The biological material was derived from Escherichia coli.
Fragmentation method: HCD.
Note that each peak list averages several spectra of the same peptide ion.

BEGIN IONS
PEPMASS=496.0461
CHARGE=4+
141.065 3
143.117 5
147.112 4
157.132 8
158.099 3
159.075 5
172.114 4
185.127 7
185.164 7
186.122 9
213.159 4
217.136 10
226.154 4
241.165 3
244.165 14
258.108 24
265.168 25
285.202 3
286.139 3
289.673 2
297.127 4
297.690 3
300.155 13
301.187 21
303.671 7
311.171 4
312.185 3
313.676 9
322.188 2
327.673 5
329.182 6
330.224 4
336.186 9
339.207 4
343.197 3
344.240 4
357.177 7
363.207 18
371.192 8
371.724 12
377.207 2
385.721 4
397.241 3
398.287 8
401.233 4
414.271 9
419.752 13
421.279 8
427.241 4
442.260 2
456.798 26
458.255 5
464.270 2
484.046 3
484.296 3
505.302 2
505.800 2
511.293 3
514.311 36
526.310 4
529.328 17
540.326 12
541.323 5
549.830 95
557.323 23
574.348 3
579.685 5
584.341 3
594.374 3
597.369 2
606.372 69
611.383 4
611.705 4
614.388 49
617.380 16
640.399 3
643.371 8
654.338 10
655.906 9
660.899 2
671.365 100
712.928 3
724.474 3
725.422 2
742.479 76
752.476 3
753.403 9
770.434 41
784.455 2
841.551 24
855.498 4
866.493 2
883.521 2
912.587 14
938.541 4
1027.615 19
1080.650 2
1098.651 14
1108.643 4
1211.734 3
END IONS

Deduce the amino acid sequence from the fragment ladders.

The neutral mass calculated from the precursor m/z 496.0461 and charge 4+ is 1980.155 Da.

Beginning at water plus a proton (19.018), read the y ions from the C-terminus:
y1 147.112: +128.094 = K
y2 244.165: +97.053 = P
y3 301.187: +57.022 = G
y4 414.271: +113.084 = L/I
y6 614.388: +200.117 = a gap, perhaps L/I + S, or T + V
y7 742.479: +128.091 = K
y8 841.551: +99.072 = V
y9 912.587: +71.036 = A
y10 1027.615: +115.028 = D
y11 1098.651: +71.036 = A
y12 1211.734: +113.083 = L/I
From the end of the y ladder to the whole peptide (MH+): 769.43 = a gap, not read here

We read the b series from the N-terminus, starting from a proton (1.007):
b? 401.233: +400.226 = a gap, not read here
b? 458.255: +57.022 = G
b? 557.323: +99.068 = V
b? 671.365: +114.042 = N
b? 770.434: +99.069 = V
b? 883.521: +113.087 = L/I

Result: <400.226>GVNVLADAVK<200.117>LGPK, incomplete where a mass is shown. L stands for leucine or isoleucine, which have the same mass.

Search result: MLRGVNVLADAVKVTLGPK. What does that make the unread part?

- MLR: calculated 400.226, observed 400.226
- VT: calculated 200.116, observed 200.117
Total: 1980.155 Da calculated, 1980.155 Da from the precursor.

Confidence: confident
Identified fragments:
| m/z | ion |
|---|---|
| 671.365 | b6 |
| 549.830 | y11++ |
| 742.479 | y7 |
| 606.372 | y12++ |
| 614.388 | y6 |
| 770.434 | b7 |
| 514.311 | y10++ |
| 456.798 | y9++ |
| 258.108 | internal ADA |
| 841.551 | y8 |
| 557.323 | b5 |
| 301.187 | y3 |
| 1027.615 | y10 |
| 529.328 | a5 |
| 617.380 | y18+++ |
| 244.165 | y2 |
| 1098.651 | y11 |
| 912.587 | y9 |
| 300.155 | internal LAD |
| 217.136 | a2 |
| 654.338 | b6-NH3 |
| 655.906 | y13++ |
| 414.271 | y4 |
| 336.186 | b6++ |
| 753.403 | b7-NH3 |
| 643.371 | a6 |
| 421.279 | y8++ |
| 371.192 | internal LADA |
| 157.132 | internal LA-CO |
| 185.127 | internal LA |
| 357.177 | internal ADAV |
| 185.164 | internal VL-CO |
| 327.673 | b6-NH3++ |
| 458.255 | b4 |
| 579.685 | y17+++ |
| 226.154 | y2-H2O |
| 401.233 | b3 |
| 385.721 | b7++ |
| 213.159 | internal VL |
| 427.241 | internal RGVN |
| 147.112 | y1 |
| 397.241 | y4-NH3 |
| 286.139 | internal DAV |
| 712.928 | y14++ |
| 724.474 | y7-H2O |
| 1211.734 | y12 |
| 784.455 | b15++ |
| 505.800 | y10-NH3++ |
| 377.207 | b7-NH3++ |
| 442.260 | b8++ |
| 866.493 | b8-NH3 |
| 725.422 | b14-NH3++ |
| 883.521 | b8 |
| 1080.650 | y11-H2O |
| 505.302 | y10-H2O++ |